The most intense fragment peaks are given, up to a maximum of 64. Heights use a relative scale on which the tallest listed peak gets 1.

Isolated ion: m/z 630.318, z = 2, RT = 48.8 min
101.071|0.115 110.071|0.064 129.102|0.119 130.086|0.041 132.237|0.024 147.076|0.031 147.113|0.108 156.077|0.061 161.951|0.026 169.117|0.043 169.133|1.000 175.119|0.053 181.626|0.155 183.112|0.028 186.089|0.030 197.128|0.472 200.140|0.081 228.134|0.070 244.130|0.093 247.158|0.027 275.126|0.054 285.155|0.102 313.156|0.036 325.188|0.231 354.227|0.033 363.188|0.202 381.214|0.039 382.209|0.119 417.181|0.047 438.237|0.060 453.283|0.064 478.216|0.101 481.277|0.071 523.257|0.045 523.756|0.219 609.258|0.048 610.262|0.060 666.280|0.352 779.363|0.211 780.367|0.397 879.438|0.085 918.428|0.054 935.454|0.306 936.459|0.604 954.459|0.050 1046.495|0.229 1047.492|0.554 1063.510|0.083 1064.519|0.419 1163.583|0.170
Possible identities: {"PVQGVLGMDSEK": 0.99}
Modifications: none
Formula: C53H90N14O19S
Monoisotopic mass: 1258.6227 Da
Bonds covered: 9 of 11
Measured neutral mass: 1258.621 Da
Peak labels:
101.071|0.115 [immonium Q] 110.071|0.064 [none] 129.102|0.119 [y_1-H2O] 130.086|0.041 [y_1-NH3] 132.237|0.024 [none] 147.076|0.031 [none] 147.113|0.108 [y_1] 156.077|0.061 [none] 161.951|0.026 [none] 169.117|0.043 [none] 169.133|1.000 [a_2] 175.119|0.053 [none] 181.626|0.155 [none] 183.112|0.028 [none] 186.089|0.030 [internal QG] 197.128|0.472 [b_2] 200.140|0.081 [internal VQ-CO] 228.134|0.070 [internal VQ] 244.130|0.093 [none] 247.158|0.027 [none] 275.126|0.054 [none] 285.155|0.102 [internal VQG] 313.156|0.036 [none] 325.188|0.231 [b_3] 354.227|0.033 [none] 363.188|0.202 [y_3] 381.214|0.039 [none] 382.209|0.119 [b_4] 417.181|0.047 [internal LGMD] 438.237|0.060 [none] 453.283|0.064 [a_5] 478.216|0.101 [y_4] 481.277|0.071 [b_5] 523.257|0.045 [y_10-H2O(2+)] 523.756|0.219 [none] 609.258|0.048 [y_5] 610.262|0.060 [none] 666.280|0.352 [y_6] 779.363|0.211 [y_7] 780.367|0.397 [none] 879.438|0.085 [b_9-H2O] 918.428|0.054 [y_9-NH3] 935.454|0.306 [y_9] 936.459|0.604 [none] 954.459|0.050 [none] 1046.495|0.229 [y_10-NH3] 1047.492|0.554 [none] 1063.510|0.083 [y_10] 1064.519|0.419 [none] 1163.583|0.170 [none]

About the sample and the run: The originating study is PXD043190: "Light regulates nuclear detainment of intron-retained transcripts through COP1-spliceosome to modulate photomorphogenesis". The sample analysed here came from Arabidopsis thaliana. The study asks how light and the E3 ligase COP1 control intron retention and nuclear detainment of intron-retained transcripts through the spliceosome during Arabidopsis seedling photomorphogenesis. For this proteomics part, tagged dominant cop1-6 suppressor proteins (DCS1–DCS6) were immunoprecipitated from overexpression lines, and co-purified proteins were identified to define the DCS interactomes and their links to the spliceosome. Sample details: genotype: DCS3 overexpression (HA tag); treatment: immunoprecipitation bait DCS3 (HA tag). Proteins were cut into peptides with trypsin. Mass spectrometer Orbitrap Fusion, fragmentation HCD.